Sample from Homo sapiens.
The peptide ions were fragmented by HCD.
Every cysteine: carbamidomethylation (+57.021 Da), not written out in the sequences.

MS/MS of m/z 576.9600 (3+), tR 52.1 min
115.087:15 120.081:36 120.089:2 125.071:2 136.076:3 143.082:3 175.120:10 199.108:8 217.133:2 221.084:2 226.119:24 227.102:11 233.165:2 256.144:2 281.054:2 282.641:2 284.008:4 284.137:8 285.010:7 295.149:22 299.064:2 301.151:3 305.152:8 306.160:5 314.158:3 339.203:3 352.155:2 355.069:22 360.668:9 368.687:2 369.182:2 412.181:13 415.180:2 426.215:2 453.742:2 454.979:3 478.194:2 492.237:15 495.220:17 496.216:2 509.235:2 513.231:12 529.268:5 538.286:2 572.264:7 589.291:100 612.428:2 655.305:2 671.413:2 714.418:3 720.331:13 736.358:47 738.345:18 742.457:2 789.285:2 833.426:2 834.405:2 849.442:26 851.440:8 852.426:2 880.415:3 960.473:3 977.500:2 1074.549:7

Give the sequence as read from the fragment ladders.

Precursor m/z 576.9600 at 3+ works out to 1727.858 Da neutral mass.

Reading from the C-terminal end, the y series starts at water plus a proton (19.018):
y1 175.120: +156.102 = R
y2 306.160: +131.040 = M
y3 492.237: +186.077 = W
y4 589.291: +97.054 = P
y5 736.358: +147.067 = F
y6 849.442: +113.084 = L/I
y7 977.500: +128.058 = Q
y8 1074.549: +97.049 = P
Subtracting the last y ion from MH+: 654.32 = an unassigned stretch

b ions, from the N-terminus, starting at a proton (1.007):
b2 143.082: +142.075 = perhaps A + A
b(n) 655.305: +512.223 = an unassigned stretch
b(n) 880.415: +225.110 = perhaps P + Q (order unknown)

That gives [gap 142.075][gap 512.223]PQLFPWMR; these steps do not settle the rest. Read L as L or I.

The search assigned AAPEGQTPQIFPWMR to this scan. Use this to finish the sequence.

Gap 142.075 -> AA (142.074)
Gap 512.223 -> PEGQT (512.223)
The whole peptide comes to 1727.845 Da, against 1727.858 measured.

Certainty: 90%
Fragment ions: 115.087 a2 | 120.081 immonium F | 125.071 b2-H2O | 143.082 b2 | 175.120 y1 | 199.108 internal TP | 226.119 internal PQ | 227.102 internal PE | 256.144 internal PW-CO | 284.137 internal PW | 295.149 y4++ | 306.160 y2 | 339.203 internal PQI | 368.687 y5++ | 412.181 internal PEGQ | 415.180 internal PWM | 492.237 y3 | 513.231 internal PEGQT | 529.268 y8-NH3++ | 572.264 y4-NH3 | 589.291 y4 | 655.305 b7 | 736.358 y5 | 849.442 y6 | 852.426 a9 | 880.415 b9 | 960.473 y7-NH3 | 977.500 y7 | 1074.549 y8